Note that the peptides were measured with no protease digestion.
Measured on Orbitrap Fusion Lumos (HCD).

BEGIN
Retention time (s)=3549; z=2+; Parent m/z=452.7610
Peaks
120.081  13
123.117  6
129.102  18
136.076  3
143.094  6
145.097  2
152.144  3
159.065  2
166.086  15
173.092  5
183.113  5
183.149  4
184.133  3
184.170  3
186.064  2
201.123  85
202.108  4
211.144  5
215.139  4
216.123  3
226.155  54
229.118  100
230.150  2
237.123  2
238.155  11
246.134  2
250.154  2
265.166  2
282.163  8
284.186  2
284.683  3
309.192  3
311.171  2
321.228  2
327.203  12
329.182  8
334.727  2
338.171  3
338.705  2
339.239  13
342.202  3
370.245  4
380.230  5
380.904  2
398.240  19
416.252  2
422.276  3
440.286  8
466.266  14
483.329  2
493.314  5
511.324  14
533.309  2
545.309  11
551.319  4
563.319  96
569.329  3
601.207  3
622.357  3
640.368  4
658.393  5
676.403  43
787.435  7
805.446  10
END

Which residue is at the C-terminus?
The residue is phenylalanine (F).

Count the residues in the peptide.
It contains 8 residues.

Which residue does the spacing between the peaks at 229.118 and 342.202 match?
The two peaks differ by 113.084; this matches leucine or isoleucine (L/I), residue mass 113.084.

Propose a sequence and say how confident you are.
#1 VELPKTAF: confident

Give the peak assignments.
  120.081 imm(F)
  145.097 TA-CO internal
  166.086 y(1)
  173.092 TA internal
  183.149 LP-CO internal
  201.123 a(2)
  211.144 LP internal
  226.155 PK internal
  229.118 b(2)
  230.150 KT internal
  237.123 y(2)
  282.163 y(5)++
  309.192 PKT-H2O internal
  327.203 PKT internal
  338.171 y(3)
  338.705 y(6)++
  339.239 LPK internal
  342.202 b(3)
  398.240 PKTA internal
  440.286 LPKT internal
  466.266 y(4)
  545.309 y(5)-H2O
  563.319 y(5)
  658.393 y(6)-H2O
  676.403 y(6)
  787.435 y(7)-H2O
  805.446 y(7)

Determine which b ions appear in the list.
b2 and b3.

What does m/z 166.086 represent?
Identity of m/z 166.086: y(1) - the last residue (F), charge 1+.

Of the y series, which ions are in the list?
y1, y2, y3, y4, y5, y6 and y7.